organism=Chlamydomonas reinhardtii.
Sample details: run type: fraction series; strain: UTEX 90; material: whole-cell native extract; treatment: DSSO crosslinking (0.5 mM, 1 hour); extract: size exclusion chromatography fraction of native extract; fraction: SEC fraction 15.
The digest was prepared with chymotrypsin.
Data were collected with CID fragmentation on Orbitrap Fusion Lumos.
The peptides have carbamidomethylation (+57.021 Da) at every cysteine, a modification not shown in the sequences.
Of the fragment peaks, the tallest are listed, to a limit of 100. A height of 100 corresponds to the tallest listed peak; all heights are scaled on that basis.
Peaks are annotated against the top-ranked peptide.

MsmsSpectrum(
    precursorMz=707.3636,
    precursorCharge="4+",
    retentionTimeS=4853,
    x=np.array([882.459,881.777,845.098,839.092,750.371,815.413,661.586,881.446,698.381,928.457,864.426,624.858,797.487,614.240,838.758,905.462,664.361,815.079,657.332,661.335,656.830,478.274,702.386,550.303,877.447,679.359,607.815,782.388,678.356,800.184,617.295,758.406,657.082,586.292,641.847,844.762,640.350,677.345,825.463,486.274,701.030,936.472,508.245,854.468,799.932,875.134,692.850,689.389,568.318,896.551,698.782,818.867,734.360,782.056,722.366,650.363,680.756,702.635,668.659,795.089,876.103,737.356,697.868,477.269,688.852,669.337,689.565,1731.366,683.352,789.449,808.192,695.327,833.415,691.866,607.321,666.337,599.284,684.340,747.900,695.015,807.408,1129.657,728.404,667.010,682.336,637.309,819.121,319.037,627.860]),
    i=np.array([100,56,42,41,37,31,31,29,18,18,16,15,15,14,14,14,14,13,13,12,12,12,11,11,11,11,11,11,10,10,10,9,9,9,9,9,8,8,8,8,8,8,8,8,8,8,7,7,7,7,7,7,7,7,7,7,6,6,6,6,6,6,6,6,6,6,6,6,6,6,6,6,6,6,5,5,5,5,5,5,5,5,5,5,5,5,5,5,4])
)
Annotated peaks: 782.388 -> y6 | 750.371 -> y13++ | 864.426 -> y15++ +DI | 928.457 -> y16++ +Q | 782.056 -> y20+++ | 815.079 -> y21+++ +V | 838.758 -> y22+++ +A | 881.446 -> y23+++ +Q | 661.335 -> y23++++ | 486.274 -> b9++ | 550.303 -> b10++ +Q | 607.815 -> b11++ +D | 664.361 -> b12++ +I | 844.762 -> b23+++ | 882.459 -> b24+++ +L | 477.269 -> b9-H2O++ | 661.586 -> y23++++ 13C | 815.413 -> y21+++ 13C | 839.092 -> y22+++ 13C | 881.777 -> y23+++ 13C
Proposed peptide: LAQAVRQGFQDIGANSIKM[Oxidation]AREMLY, probability 0.85
PTMs: oxidation on M19 | Calculated monoisotopic mass: 2825.4317 Da | Precursor mass error: -2.2 ppm | Intensity explained: 46% | Bond coverage: 11 of 24 | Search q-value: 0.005 | Taxon: Chlamydomonas reinhardtii | Observed mass: 2825.425 Da | Order not shown by the fragments: L1-A2, R6-F9, G13-M19, A20-M23